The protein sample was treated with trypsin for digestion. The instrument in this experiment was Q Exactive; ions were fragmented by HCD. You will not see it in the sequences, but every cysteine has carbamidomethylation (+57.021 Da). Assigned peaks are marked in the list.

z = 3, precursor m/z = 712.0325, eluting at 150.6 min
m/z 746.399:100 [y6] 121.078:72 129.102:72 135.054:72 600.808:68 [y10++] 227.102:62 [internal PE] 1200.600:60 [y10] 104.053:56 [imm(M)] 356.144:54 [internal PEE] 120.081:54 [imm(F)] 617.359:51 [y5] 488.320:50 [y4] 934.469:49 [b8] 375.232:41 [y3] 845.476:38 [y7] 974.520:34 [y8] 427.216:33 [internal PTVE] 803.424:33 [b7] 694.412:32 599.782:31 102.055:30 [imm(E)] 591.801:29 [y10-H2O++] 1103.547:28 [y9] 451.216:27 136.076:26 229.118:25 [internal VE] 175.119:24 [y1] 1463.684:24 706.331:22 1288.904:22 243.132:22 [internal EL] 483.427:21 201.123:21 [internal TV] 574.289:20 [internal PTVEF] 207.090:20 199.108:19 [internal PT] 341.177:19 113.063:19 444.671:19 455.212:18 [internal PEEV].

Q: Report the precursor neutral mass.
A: Result 2133.076 Da; calc: (m/z − 1.00728) × 3.

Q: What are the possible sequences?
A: TKPTVEFMPEEVEELTVR
Match confidence: confident
Could also be: none in contention

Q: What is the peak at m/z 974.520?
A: The ion observed at m/z 974.520 is y8. It represents the last 8 residues (EVEELTVR), charge 1+.

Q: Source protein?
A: malate dehydrogenase (LOC112294408, A0A2K1J2Y5), residues 287 to 304.

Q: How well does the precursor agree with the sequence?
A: Calc. m/z 712.0294, error +4.4 ppm.

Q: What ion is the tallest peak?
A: The signal at m/z 746.399 is annotated y6: the last 6 residues (EELTVR), charge 1+.